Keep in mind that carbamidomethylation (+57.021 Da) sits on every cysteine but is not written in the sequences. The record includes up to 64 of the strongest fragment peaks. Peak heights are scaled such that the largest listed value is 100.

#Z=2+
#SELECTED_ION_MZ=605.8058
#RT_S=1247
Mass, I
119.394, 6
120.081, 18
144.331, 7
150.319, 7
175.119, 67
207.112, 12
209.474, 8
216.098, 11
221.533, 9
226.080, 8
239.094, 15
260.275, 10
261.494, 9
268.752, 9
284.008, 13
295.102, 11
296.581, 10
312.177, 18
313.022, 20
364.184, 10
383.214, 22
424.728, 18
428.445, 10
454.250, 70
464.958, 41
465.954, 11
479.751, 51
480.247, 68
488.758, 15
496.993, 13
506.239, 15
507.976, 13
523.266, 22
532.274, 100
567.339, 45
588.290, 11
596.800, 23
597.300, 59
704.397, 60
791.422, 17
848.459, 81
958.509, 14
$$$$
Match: FSQGSHLAAHR (0.99)
Modifications: none; Molecular formula: C52H79N19O15; Share of listed intensity explained: 75%; Bonds covered: 10 of 10; Protein's organism: Homo sapiens; Observed mass: 1209.597 Da
Peak annotations: 532.274 is y10^2, 848.459 is y8, 454.250 is y4, 480.247 is y9-NH3^2, 175.119 is y1, 704.397 is y6, 597.300 is precursor-NH3^2, 479.751 is y9-H2O^2, 567.339 is y5, 596.800 is precursor-H2O^2, 523.266 is y10-H2O^2, 383.214 is y3, 312.177 is y2, 120.081 is imm(F), 424.728 is y8^2, 791.422 is y7, 488.758 is y9^2, 958.509 is y9-H2O, 207.112 is a2, 216.098 is int. SQ

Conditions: Material from Homo sapiens was analysed. Enzymatic digestion was performed using trypsin. Tandem mass spectra were obtained by HCD.